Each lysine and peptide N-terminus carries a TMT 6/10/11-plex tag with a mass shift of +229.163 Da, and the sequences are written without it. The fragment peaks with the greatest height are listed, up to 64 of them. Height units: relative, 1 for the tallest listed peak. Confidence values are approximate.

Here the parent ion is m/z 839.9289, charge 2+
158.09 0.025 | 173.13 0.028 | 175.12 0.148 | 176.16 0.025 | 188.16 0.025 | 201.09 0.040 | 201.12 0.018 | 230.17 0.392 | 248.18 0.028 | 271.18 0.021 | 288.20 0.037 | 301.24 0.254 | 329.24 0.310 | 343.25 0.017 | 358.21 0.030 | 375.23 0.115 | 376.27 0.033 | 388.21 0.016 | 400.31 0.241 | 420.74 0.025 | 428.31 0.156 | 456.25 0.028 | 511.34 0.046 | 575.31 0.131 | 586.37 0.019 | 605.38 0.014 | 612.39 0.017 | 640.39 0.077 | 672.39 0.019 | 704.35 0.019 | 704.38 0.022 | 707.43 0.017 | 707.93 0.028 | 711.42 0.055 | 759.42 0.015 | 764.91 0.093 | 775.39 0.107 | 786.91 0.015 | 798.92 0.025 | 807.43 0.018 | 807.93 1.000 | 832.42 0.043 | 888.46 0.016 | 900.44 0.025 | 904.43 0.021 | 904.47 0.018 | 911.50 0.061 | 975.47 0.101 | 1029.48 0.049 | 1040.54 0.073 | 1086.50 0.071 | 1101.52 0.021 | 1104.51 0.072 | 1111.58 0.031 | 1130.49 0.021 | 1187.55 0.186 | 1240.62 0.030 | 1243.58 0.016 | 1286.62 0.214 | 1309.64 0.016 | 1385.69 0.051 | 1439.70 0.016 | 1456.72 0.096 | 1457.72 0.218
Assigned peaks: 807.93: precursor-CH4SO 2+ | 230.17: tag ion | 329.24: b1 | 301.24: a1 | 400.31: a2 | 1286.62: b10-H2O | 1187.55: y11-CH4SO | 428.31: b2 | 175.12: y1 | 575.31: y5 | 375.23: y3 | 775.39: y7 | 975.47: y9 | 640.39: b4-CH4SO | 1040.54: b8-CH4SO | 1104.51: y10 | 1086.50: y10-H2O | 911.50: b7-CH4SO | 711.42: b5-CH4SO | 511.34: b3-CH4SO | 201.09: internal-EA | 288.20: y2 | 1111.58: b9-CH4SO | 1240.62: b10-CH4SO | 358.21: y3-NH3 | 173.13: internal-SI-CO | 158.09: y1-NH3 | 704.38: b4 | 904.43: y8 | 271.18: y2-NH3 | 704.35: y6 | 904.47: b6 | 201.12: internal-SI
Proposed peptide: VVM(ox)EAEAEAESIR
Conf.: secure
Calculated monoisotopic mass: 1677.8446 Da | Precursor error: -0.8 ppm | Explained intensity: 80% | Bonds covered: 11 of 12 | Protein: Flotillin-1 (Flo1, O61491) | Species: Drosophila melanogaster | Observed mass: 1677.843 Da | Residues the ladder does not order: A9-E10

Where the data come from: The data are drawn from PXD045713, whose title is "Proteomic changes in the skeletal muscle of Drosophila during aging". Sample origin: Drosophila melanogaster. Sample details: run type: fraction series; strain: w1118; material: thorax (skeletal muscle), male; mixed conditions: age 1 week and 8 weeks; fraction: 2. Enzyme used for proteolysis: trypsin. Which instrument and fragmentation? Orbitrap Fusion and HCD.